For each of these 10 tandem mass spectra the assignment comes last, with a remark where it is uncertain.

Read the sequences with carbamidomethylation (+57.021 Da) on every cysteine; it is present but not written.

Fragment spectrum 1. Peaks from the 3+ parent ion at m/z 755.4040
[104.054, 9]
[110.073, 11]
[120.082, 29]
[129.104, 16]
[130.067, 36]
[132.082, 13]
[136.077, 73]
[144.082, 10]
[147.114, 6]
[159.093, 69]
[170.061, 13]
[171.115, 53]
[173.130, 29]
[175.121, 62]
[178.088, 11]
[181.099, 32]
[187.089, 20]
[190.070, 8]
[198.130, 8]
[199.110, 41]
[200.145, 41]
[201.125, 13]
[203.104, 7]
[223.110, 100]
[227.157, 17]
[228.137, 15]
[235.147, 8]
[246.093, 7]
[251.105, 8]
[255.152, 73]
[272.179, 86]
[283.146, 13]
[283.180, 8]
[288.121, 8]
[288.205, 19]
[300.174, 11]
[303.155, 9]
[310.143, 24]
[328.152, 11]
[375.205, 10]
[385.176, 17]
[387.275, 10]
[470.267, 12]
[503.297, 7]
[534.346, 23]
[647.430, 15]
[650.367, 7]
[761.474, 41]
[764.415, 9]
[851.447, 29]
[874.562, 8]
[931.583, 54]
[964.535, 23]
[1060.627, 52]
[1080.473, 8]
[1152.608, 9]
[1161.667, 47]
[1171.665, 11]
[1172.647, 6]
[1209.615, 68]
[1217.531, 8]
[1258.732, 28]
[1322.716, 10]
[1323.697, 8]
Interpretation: [Acetyl]-VDDLNRSYPTEGINLFVLR at M+1
Match confidence: very likely
Other contenders: [Acetyl]-VDDLN[Deamidated]RSYPTEGINLFVLR - long shot
A deamidated peptide is hard to tell from a heavier isotope of the unmodified one.
Peak annotations, assuming the first:
175.121  y1
288.205  y2
387.275  y3
534.346  y4
647.430  y5
761.474  y6
874.562  y7
931.583  y8
1060.627  y9
1161.667  y10
1258.732  y11
288.121  internal-TEG
310.143  internal-PTE-H2O
328.152  internal-PTE
375.205  internal-NLF
385.176  internal-PTEG
120.082  imm. F
136.077  imm. Y

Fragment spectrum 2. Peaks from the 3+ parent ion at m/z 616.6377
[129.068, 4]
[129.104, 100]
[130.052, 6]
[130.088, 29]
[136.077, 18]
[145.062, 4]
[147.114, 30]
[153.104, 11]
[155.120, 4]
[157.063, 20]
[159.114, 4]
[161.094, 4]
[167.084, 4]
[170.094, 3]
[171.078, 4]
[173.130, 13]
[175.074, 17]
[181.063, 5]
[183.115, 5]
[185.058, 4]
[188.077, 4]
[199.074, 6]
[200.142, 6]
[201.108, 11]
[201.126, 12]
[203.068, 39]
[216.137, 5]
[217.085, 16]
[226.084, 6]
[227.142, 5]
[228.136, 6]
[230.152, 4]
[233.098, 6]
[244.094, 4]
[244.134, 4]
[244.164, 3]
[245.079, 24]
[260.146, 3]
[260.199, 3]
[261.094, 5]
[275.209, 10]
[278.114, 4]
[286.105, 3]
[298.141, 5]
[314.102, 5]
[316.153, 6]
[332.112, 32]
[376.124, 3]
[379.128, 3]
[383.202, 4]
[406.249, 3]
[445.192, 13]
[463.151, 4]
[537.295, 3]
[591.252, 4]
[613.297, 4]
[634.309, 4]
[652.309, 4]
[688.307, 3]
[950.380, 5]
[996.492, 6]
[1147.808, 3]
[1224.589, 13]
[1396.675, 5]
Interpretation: no confident match

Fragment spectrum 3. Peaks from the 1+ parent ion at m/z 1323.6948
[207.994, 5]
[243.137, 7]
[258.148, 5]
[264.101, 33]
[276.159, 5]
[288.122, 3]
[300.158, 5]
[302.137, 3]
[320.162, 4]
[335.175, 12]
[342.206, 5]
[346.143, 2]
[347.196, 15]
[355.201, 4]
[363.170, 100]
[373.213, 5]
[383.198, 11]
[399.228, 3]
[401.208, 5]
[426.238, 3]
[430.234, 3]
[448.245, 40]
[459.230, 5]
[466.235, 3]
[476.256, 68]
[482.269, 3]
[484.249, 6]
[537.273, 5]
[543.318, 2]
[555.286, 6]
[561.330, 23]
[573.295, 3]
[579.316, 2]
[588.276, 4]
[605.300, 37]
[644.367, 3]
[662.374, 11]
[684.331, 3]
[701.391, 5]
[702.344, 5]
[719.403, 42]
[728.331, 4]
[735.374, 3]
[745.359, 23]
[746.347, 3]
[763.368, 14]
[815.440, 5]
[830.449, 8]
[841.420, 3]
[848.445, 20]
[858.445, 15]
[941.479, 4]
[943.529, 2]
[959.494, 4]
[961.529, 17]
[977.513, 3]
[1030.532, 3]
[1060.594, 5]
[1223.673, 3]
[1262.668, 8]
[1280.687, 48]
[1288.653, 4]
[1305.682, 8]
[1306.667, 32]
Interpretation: [Acetyl]-GYVLEGTLTAEK at M+1
Match confidence: near certain
Peak annotations:
276.159  y2
347.196  y3
448.245  y4
561.330  y5
662.374  y6
719.403  y7
848.445  y8
961.529  y9
1060.594  y10
1223.673  y11
258.148  y2-H2O
430.234  y4-H2O
644.367  y6-H2O
701.391  y7-H2O
943.529  y9-H2O
1305.682  prec-NH3
288.122  internal-EGT
300.158  internal-LEG
302.137  internal-TAE
342.206  internal-VLE
373.213  internal-GTLT
399.228  internal-VLEG
401.208  internal-LEGT
1306.667  prec-NH3 M+1

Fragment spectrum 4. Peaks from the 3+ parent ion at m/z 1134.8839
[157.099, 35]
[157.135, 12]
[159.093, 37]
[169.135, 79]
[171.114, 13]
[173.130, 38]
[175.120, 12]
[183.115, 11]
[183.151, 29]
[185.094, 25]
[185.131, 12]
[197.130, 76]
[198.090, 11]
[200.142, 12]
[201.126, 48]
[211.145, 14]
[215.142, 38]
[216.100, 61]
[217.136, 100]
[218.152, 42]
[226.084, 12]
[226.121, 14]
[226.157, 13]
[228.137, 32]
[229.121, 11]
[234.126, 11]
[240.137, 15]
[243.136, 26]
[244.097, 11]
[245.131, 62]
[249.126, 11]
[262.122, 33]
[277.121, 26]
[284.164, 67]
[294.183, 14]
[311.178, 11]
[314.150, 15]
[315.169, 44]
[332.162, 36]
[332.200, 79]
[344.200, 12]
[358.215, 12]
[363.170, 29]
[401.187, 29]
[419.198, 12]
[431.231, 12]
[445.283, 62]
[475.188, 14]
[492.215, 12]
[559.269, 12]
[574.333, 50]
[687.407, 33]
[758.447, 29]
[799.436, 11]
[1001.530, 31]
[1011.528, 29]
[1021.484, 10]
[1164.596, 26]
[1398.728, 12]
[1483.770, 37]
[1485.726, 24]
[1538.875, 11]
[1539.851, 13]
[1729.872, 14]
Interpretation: none found

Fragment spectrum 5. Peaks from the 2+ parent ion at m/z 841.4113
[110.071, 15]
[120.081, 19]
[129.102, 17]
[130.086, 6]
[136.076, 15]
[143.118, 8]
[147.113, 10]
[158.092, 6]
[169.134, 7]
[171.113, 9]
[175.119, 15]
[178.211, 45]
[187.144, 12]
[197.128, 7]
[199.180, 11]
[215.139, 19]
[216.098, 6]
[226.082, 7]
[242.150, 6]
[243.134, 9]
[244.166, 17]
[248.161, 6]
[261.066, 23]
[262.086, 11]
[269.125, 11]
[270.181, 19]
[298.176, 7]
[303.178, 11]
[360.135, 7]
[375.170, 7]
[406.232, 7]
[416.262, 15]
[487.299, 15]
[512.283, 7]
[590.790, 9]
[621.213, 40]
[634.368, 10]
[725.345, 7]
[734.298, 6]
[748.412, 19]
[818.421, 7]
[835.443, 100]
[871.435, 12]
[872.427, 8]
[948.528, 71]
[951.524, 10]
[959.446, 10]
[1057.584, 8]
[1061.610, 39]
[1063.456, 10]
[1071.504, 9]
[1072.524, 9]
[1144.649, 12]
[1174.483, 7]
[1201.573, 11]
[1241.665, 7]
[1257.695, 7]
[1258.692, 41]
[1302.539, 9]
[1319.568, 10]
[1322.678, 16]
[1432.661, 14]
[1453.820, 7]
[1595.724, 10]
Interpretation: [Acetyl]-GCVN[Deamidated]M[Oxidation]LISNFALQR
Match confidence: toss-up
Other contenders: [Acetyl]-GCVNM[Oxidation]LISNFALQR at M+1 - long shot
A deamidated peptide is hard to tell from a heavier isotope of the unmodified one.
Peak annotations, assuming the first:
175.119  y1
303.178  y2
416.262  y3
487.299  y4
634.368  y5
748.412  y6
835.443  y7
948.528  y8
1061.610  y9
158.092  y1-NH3
818.421  y7-NH3
1144.649  y10-CH4SO
120.081  imm. F

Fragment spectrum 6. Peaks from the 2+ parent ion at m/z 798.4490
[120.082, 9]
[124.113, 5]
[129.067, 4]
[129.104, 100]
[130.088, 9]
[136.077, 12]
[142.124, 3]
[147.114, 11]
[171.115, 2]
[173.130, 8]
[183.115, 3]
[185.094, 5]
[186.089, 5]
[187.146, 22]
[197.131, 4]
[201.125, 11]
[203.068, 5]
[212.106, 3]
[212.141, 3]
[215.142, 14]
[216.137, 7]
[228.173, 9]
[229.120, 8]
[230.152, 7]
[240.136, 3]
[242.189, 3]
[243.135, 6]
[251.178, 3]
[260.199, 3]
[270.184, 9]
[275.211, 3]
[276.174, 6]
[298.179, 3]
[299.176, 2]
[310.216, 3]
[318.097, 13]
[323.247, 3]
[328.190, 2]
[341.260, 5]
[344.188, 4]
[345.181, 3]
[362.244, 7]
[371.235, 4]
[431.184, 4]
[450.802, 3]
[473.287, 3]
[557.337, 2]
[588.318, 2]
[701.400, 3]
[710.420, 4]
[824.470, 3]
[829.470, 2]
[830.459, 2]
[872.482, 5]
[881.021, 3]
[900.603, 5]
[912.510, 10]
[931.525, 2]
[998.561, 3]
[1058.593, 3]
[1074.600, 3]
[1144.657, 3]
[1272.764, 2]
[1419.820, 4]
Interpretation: no reliable match

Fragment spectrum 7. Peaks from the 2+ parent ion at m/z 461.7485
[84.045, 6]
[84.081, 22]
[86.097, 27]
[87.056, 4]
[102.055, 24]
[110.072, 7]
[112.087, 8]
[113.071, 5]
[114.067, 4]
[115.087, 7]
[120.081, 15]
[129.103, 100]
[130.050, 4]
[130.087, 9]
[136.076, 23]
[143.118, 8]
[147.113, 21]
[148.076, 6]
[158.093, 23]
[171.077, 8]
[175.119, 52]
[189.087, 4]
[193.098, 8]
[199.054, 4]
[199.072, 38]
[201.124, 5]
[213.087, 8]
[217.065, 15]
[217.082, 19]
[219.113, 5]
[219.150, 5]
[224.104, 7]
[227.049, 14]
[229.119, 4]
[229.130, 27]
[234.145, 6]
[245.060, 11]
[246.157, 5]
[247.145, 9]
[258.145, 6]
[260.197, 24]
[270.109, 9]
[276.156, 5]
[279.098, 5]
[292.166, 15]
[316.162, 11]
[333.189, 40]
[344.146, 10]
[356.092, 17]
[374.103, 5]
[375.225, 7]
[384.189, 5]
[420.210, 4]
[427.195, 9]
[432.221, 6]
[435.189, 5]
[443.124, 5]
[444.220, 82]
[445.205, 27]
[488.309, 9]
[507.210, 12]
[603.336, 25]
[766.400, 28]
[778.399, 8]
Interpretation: [Acetyl]-LYDDILK at M+1
Match confidence: very likely
Peak annotations:
147.113  y1
260.197  y2
488.309  y4
603.336  y5
766.400  y6
129.103  y1-H2O
130.087  y1-NH3
84.081  imm. K-NH3
86.097  imm. L/I
136.076  imm. Y

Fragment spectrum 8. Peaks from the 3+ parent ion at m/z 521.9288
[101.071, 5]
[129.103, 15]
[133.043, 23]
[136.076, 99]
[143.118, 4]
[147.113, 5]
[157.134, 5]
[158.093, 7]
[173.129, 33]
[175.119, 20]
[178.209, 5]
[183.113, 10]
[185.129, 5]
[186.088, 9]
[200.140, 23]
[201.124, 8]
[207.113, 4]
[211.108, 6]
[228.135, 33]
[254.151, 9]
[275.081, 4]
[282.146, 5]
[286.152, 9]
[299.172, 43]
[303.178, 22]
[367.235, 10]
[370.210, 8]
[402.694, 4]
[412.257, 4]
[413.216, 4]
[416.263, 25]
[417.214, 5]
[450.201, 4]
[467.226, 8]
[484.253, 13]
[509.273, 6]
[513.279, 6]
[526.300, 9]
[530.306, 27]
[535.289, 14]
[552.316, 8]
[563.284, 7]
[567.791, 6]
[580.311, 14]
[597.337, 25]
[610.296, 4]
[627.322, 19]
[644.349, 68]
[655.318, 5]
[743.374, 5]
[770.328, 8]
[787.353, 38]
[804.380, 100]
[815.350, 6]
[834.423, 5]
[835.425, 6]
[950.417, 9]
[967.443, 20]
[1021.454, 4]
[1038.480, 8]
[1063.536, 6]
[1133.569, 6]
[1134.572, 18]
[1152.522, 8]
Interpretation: LNALNAYCNNLQR
Match confidence: near certain
Peak annotations:
175.119  y1
303.178  y2
416.263  y3
530.306  y4
644.349  y5
804.380  y6
402.694  y6 2+
967.443  y7
1038.480  y8
1152.522  y9
228.135  b2
299.172  b3
412.257  b4
526.300  b5
597.337  b6
158.093  y1-NH3
286.152  y2-NH3
513.279  y4-NH3
627.322  y5-NH3
787.353  y6-NH3
950.417  y7-NH3
1021.454  y8-NH3
211.108  b2-NH3
282.146  b3-NH3
509.273  b5-NH3
580.311  b6-NH3
743.374  b7-NH3
200.140  a2
157.134  internal-AL-CO
185.129  internal-AL
186.088  internal-NA
275.081  internal-CN
370.210  internal-ALNA
413.216  internal-NALN
101.071  imm. Q
133.043  imm. C(cam)
136.076  imm. Y

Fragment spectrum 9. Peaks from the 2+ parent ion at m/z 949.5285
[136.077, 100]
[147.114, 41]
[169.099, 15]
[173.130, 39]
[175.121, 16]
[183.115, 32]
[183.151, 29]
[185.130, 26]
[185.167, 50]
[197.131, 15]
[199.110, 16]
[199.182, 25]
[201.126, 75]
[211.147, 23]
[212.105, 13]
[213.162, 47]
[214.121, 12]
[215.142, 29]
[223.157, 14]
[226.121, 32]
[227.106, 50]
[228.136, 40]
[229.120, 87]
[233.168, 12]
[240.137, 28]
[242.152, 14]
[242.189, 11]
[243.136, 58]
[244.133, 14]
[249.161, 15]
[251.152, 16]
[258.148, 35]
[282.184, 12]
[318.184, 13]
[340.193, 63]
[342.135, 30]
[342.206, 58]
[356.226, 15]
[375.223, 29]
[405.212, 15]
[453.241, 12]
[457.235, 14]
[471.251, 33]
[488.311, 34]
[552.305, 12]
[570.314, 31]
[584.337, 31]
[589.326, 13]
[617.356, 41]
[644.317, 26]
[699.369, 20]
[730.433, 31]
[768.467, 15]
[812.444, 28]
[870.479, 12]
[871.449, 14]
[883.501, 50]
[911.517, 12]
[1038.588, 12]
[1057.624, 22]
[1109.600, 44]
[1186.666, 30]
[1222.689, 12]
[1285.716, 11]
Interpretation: no peptide assigned

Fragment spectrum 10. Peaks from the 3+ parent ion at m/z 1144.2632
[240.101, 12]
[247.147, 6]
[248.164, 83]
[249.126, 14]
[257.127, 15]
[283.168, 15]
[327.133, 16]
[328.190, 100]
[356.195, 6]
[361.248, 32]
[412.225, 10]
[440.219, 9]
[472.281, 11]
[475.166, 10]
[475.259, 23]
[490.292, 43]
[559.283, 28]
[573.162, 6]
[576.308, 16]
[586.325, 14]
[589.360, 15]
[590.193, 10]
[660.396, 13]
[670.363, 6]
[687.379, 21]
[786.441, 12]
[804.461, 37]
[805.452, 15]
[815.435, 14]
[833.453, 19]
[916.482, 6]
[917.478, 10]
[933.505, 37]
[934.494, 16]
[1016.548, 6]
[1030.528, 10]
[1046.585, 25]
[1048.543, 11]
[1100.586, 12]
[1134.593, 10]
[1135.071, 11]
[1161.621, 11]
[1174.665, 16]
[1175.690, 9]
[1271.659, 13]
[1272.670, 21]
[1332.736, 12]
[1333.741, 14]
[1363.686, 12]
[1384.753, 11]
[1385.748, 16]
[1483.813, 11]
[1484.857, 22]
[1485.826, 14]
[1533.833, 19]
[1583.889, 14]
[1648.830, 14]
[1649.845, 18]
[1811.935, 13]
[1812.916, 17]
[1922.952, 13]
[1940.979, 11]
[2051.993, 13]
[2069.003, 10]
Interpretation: no peptide assigned

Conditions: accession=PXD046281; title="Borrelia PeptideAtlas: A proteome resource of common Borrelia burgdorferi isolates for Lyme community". This one is from Borreliella burgdorferi.